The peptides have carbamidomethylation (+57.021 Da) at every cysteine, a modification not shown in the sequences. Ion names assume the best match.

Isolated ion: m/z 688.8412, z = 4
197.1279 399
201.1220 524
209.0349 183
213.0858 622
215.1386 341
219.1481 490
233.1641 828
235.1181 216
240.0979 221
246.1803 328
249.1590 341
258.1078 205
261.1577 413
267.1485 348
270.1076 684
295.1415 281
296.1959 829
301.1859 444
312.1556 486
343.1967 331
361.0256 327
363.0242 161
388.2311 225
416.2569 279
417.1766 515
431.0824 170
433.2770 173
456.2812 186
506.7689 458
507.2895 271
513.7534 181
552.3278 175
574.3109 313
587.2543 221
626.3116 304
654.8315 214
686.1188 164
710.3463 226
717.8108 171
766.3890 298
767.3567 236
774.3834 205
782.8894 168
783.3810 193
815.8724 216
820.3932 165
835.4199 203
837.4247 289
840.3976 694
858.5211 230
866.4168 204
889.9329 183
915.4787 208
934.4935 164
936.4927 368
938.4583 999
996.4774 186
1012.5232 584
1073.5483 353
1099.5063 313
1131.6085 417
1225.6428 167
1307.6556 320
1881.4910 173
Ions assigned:
mz,ion
201.1220,b2
246.1803,y2
270.1076,int(GPD)
296.1959,b3-H2O
312.1556,int(DPV)
343.1967,y3-NH3
417.1766,int(FGPD)
507.2895,y4
766.3890,y6
782.8894,y13 2+
820.3932,y7-NH3
837.4247,y7
840.3976,b15 2+
889.9329,y15 2+
936.4927,y8
938.4583,y16 2+
1307.6556,y11
Call: VTLFFGPDPVDEQPHHVACVFNVK
Match confidence: near certain
Chemical formula: C127H186N32O35S
Theoretical neutral mass: 2751.3479 Da
Organism: Nitrospira moscoviensis
Precursor neutral mass: 2751.336 Da

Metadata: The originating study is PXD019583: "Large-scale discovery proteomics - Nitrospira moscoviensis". Biological source: Nitrospira moscoviensis. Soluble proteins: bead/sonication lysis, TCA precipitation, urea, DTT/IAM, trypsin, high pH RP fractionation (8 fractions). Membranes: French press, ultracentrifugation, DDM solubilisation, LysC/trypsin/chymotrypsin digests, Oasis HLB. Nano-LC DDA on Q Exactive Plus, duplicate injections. Sample conditions: run type: fraction series; strain: M-1; genome: NZ_CP011801.1; material: cells; medium: NOB mineral salts medium with nitrite; setting: membrane bioreactor, steady state; extract: soluble protein fraction, high pH reversed-phase fractionated; fraction: high pH fraction 7. The peptides result from digestion with trypsin.